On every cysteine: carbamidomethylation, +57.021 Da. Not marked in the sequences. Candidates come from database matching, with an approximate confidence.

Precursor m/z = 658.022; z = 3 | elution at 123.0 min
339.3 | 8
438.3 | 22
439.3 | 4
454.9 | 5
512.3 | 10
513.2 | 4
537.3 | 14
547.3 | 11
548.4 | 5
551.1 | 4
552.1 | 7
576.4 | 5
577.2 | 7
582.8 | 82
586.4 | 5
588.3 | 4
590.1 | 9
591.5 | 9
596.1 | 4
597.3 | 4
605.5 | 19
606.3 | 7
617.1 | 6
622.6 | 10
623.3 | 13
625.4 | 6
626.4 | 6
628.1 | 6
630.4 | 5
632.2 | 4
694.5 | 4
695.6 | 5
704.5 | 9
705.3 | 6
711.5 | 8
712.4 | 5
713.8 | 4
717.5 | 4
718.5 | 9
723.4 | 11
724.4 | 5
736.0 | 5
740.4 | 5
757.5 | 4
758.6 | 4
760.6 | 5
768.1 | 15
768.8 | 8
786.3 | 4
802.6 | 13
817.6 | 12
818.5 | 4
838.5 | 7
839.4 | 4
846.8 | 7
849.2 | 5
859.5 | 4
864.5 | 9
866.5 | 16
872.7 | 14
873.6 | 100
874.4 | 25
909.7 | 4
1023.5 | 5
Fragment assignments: 339.3 = y3, 438.3 = y4, 537.3 = y5, 723.4 = y6, 838.5 = y7, 873.6 = y15 2+, 582.8 = y15 3+, 625.4 = b11 2+, 718.5 = b12 2+, 768.1 = b13 2+, 817.6 = b14 2+, 864.5 = y15-H2O 2+, 439.3 = y4 iso1, 724.4 = y6 iso1, 839.4 = y7 iso1
Top candidate: ILPALCHDITDWVVGTR(+6)
Match confidence: 0.70

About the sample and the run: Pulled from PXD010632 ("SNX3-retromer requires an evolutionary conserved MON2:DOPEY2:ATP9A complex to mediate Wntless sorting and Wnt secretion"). Organism: Homo sapiens. Sample details: strain: RPE-1; material: cell lysate; extract: GFP nanotrap immunoprecipitation; silac channels: GFP (light), GFP-SNX3 (medium), GFP-SNX12 (heavy). The proteins underwent trypsin digestion. These are CID spectra acquired on LTQ Orbitrap Velos. Fragment m/z values are accurate only to about 0.5.